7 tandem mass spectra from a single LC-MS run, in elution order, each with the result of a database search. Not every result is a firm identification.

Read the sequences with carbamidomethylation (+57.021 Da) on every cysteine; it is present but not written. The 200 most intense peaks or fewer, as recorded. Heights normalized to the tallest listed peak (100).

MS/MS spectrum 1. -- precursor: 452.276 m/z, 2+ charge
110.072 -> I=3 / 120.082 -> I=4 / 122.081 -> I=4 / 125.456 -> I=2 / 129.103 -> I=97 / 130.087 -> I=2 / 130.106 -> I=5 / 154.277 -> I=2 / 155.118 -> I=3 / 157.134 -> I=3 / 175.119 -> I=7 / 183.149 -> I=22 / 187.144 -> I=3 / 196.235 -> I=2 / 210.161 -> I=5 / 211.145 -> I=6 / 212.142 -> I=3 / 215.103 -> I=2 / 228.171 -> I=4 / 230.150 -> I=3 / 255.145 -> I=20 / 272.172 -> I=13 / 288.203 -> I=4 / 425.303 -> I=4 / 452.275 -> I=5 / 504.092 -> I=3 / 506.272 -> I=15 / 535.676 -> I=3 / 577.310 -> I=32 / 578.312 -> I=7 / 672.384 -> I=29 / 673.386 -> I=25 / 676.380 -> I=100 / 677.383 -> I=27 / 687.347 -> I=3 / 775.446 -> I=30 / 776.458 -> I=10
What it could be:
#1 KVVASFPR (99%)
Explained peaks:
175.119	y1
272.172	y2
506.272	y4
577.310	y5
676.380	y6
775.446	y7
228.171	b2
255.145	y2-NH3
210.161	b2-H2O
211.145	b2-NH3
452.275	precursor^2
120.082	imm F
578.312	y5 iso1
677.383	y6 iso1

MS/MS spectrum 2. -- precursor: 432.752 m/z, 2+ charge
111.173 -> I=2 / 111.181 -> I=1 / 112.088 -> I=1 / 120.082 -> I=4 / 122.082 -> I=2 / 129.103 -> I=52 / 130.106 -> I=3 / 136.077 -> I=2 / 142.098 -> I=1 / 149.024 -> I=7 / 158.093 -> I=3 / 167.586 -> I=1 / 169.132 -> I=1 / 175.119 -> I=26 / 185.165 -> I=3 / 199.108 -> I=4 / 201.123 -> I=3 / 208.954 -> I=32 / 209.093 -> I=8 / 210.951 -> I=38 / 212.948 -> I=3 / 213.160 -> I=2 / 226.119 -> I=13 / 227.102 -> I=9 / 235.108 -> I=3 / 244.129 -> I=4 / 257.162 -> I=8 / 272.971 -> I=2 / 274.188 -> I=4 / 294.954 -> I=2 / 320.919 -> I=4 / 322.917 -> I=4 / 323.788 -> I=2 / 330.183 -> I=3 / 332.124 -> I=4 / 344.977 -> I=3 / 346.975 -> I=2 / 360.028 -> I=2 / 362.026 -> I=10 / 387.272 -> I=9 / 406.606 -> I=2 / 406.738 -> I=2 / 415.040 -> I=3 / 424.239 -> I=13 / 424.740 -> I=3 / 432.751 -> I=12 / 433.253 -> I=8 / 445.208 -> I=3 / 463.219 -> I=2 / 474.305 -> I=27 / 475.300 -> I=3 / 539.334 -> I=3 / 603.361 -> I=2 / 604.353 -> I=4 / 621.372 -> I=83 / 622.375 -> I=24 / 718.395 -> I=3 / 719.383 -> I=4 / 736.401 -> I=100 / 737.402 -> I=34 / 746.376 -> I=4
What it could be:
#1 KDFSLVR (99%)
Explained peaks:
175.119	y1
274.188	y2
387.272	y3
474.305	y4
621.372	y5
736.401	y6
244.129	b2
158.093	y1-NH3
257.162	y2-NH3
603.361	y5-H2O
604.353	y5-NH3
718.395	y6-H2O
226.119	b2-H2O
227.102	b2-NH3
424.239	precursor-NH3^2
432.751	precursor^2
185.165	int. LV-CO
201.123	int. SL
213.160	int. LV
235.108	int. FS
463.219	int. DFSL
112.088	imm R-NH3
120.082	imm F
424.740	precursor-NH3^2 iso1
433.253	precursor^2 iso1
622.375	y5 iso1
737.402	y6 iso1

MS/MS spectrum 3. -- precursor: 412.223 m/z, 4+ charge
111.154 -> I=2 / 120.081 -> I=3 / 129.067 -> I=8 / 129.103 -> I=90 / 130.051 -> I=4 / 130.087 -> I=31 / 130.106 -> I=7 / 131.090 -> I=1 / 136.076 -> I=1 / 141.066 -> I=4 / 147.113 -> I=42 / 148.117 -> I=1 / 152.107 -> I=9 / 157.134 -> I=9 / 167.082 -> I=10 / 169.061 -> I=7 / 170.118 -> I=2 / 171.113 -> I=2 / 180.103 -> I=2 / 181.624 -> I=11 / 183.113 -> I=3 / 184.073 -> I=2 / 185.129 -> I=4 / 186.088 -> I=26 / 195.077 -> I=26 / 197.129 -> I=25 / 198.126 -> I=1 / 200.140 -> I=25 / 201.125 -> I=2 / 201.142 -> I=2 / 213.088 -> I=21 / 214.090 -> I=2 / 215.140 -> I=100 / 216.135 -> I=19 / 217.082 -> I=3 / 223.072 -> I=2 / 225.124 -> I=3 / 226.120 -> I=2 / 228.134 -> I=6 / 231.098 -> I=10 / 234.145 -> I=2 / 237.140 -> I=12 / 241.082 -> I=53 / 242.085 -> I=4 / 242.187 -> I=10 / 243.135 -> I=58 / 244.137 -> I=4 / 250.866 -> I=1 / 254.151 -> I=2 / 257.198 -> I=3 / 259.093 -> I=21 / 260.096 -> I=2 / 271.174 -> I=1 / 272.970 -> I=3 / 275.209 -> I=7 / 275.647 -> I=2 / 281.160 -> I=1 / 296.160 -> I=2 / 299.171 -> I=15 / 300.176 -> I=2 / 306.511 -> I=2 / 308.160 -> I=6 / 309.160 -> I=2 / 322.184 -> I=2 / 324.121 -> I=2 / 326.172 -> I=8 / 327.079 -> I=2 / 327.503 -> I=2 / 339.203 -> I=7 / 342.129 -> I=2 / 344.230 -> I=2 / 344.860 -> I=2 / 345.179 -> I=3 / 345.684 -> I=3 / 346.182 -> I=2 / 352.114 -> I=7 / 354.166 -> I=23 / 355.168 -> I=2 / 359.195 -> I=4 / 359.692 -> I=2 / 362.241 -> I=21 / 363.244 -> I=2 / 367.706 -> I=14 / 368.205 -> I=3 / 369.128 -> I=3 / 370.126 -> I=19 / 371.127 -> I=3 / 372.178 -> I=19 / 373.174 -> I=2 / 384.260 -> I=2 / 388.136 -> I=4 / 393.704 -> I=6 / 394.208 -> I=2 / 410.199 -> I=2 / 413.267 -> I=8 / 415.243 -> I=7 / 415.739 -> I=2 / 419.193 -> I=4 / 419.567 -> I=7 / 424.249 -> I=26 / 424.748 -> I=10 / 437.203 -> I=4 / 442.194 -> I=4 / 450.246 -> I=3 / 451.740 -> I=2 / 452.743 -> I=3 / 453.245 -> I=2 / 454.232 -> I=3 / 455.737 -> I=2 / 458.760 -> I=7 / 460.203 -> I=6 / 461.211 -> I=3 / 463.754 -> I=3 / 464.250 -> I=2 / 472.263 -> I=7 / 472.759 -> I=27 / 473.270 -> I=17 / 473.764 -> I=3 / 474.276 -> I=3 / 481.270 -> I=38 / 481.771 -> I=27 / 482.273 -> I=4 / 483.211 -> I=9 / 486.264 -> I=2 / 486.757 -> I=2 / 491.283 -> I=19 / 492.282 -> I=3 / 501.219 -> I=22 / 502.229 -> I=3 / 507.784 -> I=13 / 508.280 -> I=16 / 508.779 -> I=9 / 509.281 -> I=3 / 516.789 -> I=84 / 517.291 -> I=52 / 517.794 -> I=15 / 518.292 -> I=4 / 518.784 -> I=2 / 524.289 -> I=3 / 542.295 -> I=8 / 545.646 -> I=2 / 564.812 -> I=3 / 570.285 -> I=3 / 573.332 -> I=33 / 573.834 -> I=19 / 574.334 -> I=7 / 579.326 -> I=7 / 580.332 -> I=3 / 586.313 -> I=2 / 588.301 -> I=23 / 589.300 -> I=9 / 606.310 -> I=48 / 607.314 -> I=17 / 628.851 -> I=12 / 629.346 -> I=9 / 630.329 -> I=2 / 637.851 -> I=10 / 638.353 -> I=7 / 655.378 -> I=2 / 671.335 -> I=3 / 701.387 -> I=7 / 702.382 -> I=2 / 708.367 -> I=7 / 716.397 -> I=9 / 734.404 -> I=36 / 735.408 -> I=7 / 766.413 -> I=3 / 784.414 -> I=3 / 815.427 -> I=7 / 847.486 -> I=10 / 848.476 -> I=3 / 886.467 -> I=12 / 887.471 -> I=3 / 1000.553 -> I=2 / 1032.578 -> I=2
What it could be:
#1 LEEELANLKDESKK (99%)
Explained peaks:
147.113	y1
275.209	y2
362.241	y3
181.624	y3^2
491.283	y4
606.310	y5
734.404	y6
367.706	y6^2
847.486	y7
424.249	y7^2
481.270	y8^2
1032.578	y9
516.789	y9^2
344.860	y9^3
573.332	y10^2
637.851	y11^2
243.135	b2
372.178	b3
501.219	b4
129.103	y1-H2O
130.087	y1-NH3
257.198	y2-H2O
344.230	y3-H2O
473.270	y4-H2O
237.140	y4-H2O^2
588.301	y5-H2O
716.397	y6-H2O
359.195	y6-NH3^2
415.243	y7-H2O^2
415.739	y7-NH3^2
472.263	y8-H2O^2
472.759	y8-NH3^2
507.784	y9-H2O^2
508.280	y9-NH3^2
564.812	y10-NH3^2
628.851	y11-H2O^2
225.124	b2-H2O
354.166	b3-H2O
483.211	b4-H2O
215.140	a2
157.134	int. LA-CO
185.129	int. LA
186.088	int. AN
198.126	int. SK-H2O
200.140	int. NL-CO
216.135	int. SK
217.082	int. ES
228.134	int. NL
231.098	int. EE-CO
241.082	int. EE-H2O
242.187	int. LK
259.093	int. EE
299.171	int. LAN
345.179	int. ESK
370.126	int. EEE-H2O
373.174	int. KDE
388.136	int. EEE
460.203	int. KDES
130.106	y1-H2O iso1
131.090	y1-NH3 iso1
148.117	y1 iso1
201.142	int. NL-CO iso1
242.085	int. EE-H2O iso1
244.137	b2 iso1
260.096	int. EE iso1
300.176	int. LAN iso1
355.168	b3-H2O iso1
363.244	y3 iso1
368.205	y6^2 iso1
371.127	int. EEE-H2O iso1
424.748	y7^2 iso1
474.276	y4-H2O iso1
481.771	y8^2 iso1
482.273	y8^2 iso2
492.282	y4 iso1
508.779	y9-NH3^2 iso1
509.281	y9-NH3^2 iso2
517.291	y9^2 iso1
517.794	y9^2 iso2
518.292	y9^2 iso3
573.834	y10^2 iso1
574.334	y10^2 iso2
589.300	y5-H2O iso1
607.314	y5 iso1
638.353	y11^2 iso1
735.408	y6 iso1

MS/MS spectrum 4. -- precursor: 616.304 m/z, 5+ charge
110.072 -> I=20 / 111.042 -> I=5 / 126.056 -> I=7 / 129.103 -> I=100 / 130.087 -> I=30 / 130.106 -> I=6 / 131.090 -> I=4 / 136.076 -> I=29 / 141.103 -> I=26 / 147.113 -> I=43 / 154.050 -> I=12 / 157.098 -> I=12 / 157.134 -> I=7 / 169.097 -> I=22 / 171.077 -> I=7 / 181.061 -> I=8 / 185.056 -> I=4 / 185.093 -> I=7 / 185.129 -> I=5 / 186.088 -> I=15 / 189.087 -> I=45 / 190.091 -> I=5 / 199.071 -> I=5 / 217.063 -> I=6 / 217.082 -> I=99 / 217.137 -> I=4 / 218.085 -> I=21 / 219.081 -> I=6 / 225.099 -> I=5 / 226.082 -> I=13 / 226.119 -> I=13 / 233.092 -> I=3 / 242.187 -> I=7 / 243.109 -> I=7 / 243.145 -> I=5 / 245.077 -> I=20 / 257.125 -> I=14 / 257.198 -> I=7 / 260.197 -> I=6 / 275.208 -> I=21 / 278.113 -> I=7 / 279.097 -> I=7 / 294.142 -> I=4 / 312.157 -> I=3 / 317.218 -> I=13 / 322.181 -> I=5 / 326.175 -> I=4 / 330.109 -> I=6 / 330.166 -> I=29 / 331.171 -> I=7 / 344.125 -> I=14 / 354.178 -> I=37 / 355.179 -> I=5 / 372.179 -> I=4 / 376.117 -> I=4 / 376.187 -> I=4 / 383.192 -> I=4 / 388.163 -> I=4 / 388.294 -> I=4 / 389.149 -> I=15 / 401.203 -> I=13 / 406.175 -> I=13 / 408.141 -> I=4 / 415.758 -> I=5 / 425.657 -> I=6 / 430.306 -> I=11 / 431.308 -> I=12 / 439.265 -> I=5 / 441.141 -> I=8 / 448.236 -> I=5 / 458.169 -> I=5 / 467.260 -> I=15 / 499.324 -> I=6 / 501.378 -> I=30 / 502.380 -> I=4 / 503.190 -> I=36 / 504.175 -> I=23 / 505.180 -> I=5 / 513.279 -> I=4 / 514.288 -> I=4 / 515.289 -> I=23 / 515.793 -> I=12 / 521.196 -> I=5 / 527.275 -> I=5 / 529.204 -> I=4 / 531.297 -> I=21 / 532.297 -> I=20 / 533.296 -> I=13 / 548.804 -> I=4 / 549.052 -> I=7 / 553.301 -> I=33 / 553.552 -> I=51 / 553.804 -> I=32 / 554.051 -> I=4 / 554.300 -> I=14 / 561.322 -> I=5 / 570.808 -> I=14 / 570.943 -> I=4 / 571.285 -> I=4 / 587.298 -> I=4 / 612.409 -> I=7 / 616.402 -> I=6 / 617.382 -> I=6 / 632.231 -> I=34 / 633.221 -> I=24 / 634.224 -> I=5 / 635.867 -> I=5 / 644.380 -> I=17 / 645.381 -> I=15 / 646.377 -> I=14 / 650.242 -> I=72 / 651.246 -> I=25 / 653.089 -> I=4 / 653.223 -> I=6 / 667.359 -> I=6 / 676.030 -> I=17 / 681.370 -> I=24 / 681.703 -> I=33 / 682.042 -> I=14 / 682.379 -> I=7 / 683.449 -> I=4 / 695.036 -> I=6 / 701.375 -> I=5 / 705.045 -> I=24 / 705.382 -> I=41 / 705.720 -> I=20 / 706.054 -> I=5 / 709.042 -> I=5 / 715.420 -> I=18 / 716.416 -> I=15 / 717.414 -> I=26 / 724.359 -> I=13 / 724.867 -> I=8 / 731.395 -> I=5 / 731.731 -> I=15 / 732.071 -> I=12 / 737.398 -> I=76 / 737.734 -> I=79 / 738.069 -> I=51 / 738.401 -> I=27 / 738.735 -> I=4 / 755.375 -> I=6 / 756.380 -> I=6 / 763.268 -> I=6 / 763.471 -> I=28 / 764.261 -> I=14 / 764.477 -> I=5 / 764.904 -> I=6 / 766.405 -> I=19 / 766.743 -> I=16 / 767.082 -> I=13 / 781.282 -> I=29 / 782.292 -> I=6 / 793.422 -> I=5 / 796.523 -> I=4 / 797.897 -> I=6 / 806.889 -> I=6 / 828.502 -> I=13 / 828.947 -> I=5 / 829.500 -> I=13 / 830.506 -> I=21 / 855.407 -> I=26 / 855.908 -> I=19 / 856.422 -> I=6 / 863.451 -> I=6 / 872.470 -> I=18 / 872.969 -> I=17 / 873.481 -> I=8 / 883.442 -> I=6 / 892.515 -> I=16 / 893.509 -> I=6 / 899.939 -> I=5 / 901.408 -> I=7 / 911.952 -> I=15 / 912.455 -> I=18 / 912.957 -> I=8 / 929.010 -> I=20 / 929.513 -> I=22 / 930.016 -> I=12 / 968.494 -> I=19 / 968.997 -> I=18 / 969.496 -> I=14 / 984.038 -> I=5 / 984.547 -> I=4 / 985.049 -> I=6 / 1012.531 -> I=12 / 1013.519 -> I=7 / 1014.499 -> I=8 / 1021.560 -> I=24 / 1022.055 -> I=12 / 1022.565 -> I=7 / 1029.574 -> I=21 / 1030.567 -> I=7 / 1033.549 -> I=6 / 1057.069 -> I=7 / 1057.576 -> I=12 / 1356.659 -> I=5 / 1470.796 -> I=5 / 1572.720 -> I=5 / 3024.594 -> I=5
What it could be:
#1 QNYDEMSPAGQISKEELQHEFDLLKK (99%)
Explained peaks:
147.113	y1
275.208	y2
388.294	y3
501.378	y4
763.471	y6
892.515	y7
1029.574	y8
515.289	y8^2
635.867	y10^2
467.260	y11^3
764.904	y12^2
828.947	y13^2
872.470	y14^2
929.010	y15^2
681.370	y17^3
1057.069	y18^2
705.045	y18^3
737.398	y19^3
766.405	y20^3
243.109	b2
406.175	b3
521.196	b4
650.242	b5
781.282	b6
129.103	y1-H2O
130.087	y1-NH3
257.198	y2-H2O
570.808	y9-NH3^2
984.038	y16-H2O^2
225.099	b2-H2O
226.082	b2-NH3
388.163	b3-H2O
389.149	b3-NH3
503.190	b4-H2O
504.175	b4-NH3
632.231	b5-H2O
633.221	b5-NH3
763.268	b6-H2O
764.261	b6-NH3
141.103	int. PA-CO
157.098	int. SP-CO
169.097	int. PA
185.093	int. SP
186.088	int. GQ
217.082	int. DE-CO
219.081	int. MS
226.119	int. PAG
242.187	int. LK
245.077	int. DE
257.125	int. AGQ
278.113	int. NY
279.097	int. YD
354.178	int. PAGQ
372.179	int. EEL
376.117	int. DEM
376.187	int. FDL
408.141	int. YDE
529.204	int. HEFD
110.072	imm H
136.076	imm Y
130.106	y1-H2O iso1
131.090	y1-NH3 iso1
218.085	int. DE-CO iso1
355.179	int. PAGQ iso1
502.380	y4 iso1
505.180	b4-NH3 iso1
515.793	y8^2 iso1
634.224	b5-NH3 iso1
651.246	b5 iso1
681.703	y17^3 iso1
682.042	y17^3 iso2
682.379	y17^3 iso3
705.382	y18^3 iso1
705.720	y18^3 iso2
706.054	y18^3 iso3
737.734	y19^3 iso1
738.069	y19^3 iso2
738.401	y19^3 iso3
764.477	y6 iso1
766.743	y20^3 iso1
767.082	y20^3 iso2
782.292	b6 iso1
872.969	y14^2 iso1
929.513	y15^2 iso1
930.016	y15^2 iso2
984.547	y16-H2O^2 iso1
985.049	y16-H2O^2 iso2
1057.576	y18^2 iso1

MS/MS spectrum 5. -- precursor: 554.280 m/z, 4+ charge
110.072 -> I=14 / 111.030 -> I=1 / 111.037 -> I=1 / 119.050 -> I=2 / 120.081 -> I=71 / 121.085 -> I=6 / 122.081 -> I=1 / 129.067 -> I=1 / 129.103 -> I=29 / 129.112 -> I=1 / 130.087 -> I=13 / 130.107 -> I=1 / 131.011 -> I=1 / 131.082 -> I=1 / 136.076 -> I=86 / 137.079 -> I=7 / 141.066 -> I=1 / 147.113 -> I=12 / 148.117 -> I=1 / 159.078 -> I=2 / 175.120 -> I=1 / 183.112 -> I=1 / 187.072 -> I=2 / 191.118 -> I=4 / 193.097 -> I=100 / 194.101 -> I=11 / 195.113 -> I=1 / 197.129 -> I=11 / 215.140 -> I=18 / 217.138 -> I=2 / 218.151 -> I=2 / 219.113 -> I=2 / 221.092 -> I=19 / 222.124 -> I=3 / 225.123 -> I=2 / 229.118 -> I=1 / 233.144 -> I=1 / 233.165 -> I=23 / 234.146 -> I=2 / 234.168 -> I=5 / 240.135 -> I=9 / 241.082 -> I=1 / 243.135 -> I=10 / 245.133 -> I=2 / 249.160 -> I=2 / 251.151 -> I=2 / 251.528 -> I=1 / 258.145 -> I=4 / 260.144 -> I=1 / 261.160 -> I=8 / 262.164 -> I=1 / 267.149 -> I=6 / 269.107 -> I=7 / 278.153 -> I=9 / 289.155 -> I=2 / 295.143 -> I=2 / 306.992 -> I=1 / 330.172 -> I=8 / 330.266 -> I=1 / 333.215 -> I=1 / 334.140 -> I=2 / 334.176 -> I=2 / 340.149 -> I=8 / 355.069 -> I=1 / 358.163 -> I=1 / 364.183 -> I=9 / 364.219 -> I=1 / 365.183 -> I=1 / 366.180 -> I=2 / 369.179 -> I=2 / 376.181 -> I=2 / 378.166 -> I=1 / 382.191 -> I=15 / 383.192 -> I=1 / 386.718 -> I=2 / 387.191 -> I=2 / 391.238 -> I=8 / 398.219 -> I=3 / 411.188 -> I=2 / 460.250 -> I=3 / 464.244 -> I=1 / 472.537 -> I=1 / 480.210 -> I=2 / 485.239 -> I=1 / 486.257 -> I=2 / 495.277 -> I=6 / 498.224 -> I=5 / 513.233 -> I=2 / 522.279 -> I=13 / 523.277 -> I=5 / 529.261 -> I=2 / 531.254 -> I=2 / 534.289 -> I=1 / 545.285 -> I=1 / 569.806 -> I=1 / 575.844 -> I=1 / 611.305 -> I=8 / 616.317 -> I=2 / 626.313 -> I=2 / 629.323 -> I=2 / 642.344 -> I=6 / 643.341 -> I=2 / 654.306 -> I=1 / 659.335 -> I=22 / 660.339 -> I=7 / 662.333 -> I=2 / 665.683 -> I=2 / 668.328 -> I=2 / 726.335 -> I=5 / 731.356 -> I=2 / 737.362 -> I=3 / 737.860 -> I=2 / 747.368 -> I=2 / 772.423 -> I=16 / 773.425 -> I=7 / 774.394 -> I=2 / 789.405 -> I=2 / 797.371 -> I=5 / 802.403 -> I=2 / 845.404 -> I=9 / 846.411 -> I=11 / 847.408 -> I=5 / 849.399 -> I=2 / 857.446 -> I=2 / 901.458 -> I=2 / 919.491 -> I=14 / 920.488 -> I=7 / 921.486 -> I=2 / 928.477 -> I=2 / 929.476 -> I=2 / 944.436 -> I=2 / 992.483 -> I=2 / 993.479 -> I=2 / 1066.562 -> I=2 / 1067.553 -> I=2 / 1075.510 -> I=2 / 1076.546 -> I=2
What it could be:
#1 GYIEEKELDAFFLHMLMK (99%)
Explained peaks:
147.113	y1
278.153	y2
391.238	y3
522.279	y4
659.335	y5
330.172	y5^2
772.423	y6
386.718	y6^2
258.145	y6^3
919.491	y7
460.250	y7^2
1066.562	y8
221.092	b2
334.176	b3
849.399	b7
129.103	y1-H2O
130.087	y1-NH3
260.144	y2-H2O
193.097	a2
159.078	int. DA-CO
187.072	int. DA
191.118	int. AF-CO
215.140	int. IE-CO
217.138	int. ML-CO
219.113	int. AF
225.123	int. IE-H2O
229.118	int. LD
233.165	int. FL-CO
243.135	int. IE
245.133	int. ML
251.151	int. LH
261.160	int. FL
267.149	int. FF-CO
269.107	int. HM
295.143	int. FF
334.140	int. DAF
340.149	int. ELD-H2O
358.163	int. ELD
366.180	int. AFF
369.179	int. EEK-H2O
382.191	int. LHM
387.191	int. EEK
398.219	int. FLH
486.257	int. KELD
495.277	int. LHML
513.233	int. HMLM
529.261	int. FLHM
545.285	int. FFLH
110.072	imm H
120.081	imm F
136.076	imm Y
121.085	imm F iso1
130.107	y1-H2O iso1
137.079	imm Y iso1
148.117	y1 iso1
194.101	a2 iso1
234.168	int. FL-CO iso1
262.164	int. FL iso1
383.192	int. LHM iso1
660.339	y5 iso1
773.425	y6 iso1
920.488	y7 iso1
921.486	y7 iso2

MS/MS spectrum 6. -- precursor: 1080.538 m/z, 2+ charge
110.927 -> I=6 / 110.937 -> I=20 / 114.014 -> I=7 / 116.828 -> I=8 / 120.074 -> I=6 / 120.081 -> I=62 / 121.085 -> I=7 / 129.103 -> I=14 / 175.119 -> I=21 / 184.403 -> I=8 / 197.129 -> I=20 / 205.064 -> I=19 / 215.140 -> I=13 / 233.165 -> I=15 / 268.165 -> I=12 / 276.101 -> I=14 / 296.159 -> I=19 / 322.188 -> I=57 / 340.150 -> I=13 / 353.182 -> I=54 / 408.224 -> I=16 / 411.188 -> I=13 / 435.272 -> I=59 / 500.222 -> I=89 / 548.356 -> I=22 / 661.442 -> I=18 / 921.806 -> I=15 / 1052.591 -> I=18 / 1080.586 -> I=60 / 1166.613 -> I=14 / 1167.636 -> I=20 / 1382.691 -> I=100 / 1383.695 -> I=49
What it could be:
#1 ELAGM[Oxidation]FLSEDENFLLLFR (90%)
Explained peaks:
175.119	y1
322.188	y2
435.272	y3
548.356	y4
661.442	y5
1166.613	y9
1382.691	y11
296.159	b3-H2O
353.182	b4-H2O
500.222	b5-H2O
215.140	a2
205.064	int. GM[Oxidation]
276.101	int. AGM[Oxidation]
120.081	imm F
121.085	imm F iso1
1383.695	y11 iso1

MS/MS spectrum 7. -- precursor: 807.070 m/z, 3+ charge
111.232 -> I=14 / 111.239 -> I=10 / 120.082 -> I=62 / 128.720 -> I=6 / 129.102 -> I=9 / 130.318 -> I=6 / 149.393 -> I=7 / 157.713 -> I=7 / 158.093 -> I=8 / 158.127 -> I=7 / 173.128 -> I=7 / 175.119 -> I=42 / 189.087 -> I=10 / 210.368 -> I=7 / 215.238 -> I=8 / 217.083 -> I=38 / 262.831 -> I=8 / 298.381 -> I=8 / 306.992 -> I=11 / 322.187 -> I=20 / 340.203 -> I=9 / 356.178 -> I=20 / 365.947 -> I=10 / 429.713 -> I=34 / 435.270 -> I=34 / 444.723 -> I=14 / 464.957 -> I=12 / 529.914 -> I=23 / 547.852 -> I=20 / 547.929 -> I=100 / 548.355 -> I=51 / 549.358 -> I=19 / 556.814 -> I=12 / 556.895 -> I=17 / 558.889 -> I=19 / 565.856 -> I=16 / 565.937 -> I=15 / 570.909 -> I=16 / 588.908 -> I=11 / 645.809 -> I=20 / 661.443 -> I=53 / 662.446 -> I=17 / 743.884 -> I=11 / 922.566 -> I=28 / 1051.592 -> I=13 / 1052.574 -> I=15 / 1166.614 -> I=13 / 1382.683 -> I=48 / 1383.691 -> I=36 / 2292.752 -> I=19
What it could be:
#1 MKELAGM[Oxidation]FLSEDENFLLLFR (55%)
#2 M[Oxidation]KELAGMFLSEDENFLLLFR (35%)
Too few site-determining ions to place the modification firmly.
Explained peaks (best match):
175.119	y1
322.187	y2
435.270	y3
548.355	y4
661.443	y5
922.566	y7
1051.592	y8
1166.614	y9
1382.683	y11
158.093	y1-NH3
120.082	imm F
549.358	y4 iso1
662.446	y5 iso1
1383.691	y11 iso1

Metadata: Species: Homo sapiens. The protease here was trypsin. Frag. method: HCD.